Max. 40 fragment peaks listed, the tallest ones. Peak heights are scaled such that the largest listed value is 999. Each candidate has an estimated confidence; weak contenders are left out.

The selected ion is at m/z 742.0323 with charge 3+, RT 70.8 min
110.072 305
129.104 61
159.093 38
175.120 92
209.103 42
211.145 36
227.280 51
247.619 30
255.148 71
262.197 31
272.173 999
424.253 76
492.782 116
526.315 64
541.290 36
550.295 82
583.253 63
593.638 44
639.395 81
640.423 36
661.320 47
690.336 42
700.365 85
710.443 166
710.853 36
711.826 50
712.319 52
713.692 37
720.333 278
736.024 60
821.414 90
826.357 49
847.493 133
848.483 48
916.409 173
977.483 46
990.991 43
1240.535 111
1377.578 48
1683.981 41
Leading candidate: SGVSDHWALD[Carbamidomethyl]DHHALHLTR - weak, 40%; else SGVSDH[Carbamidomethyl]WALDDHHALHLTR - very weak, 15%; else SGVSD[Carbamidomethyl]HWALDDHHALHLTR - very weak, 5%
The fragments leave the site open.
Marked peaks under the best match: imm(H) (110.072), imm(W) (159.093), y_1 (175.120), HA internal (209.103), y_4-17^2 (255.148), y_7^2 (424.253), y_8^2 (492.782), y_4 (526.315), y_9-18^2 (541.290), y_9^2 (550.295), b_6 (583.253), y_5 (639.395), y_6 (710.443), precursor-18^3 (736.024), y_13^2 (821.414), y_7 (847.493), y_16^2 (990.991), b_11 (1240.535), b_12 (1377.578)

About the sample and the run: The sample analysed here came from Homo sapiens. Peptides were generated by digestion with trypsin. The measurements used Q Exactive as the mass spectrometer and HCD for fragmentation.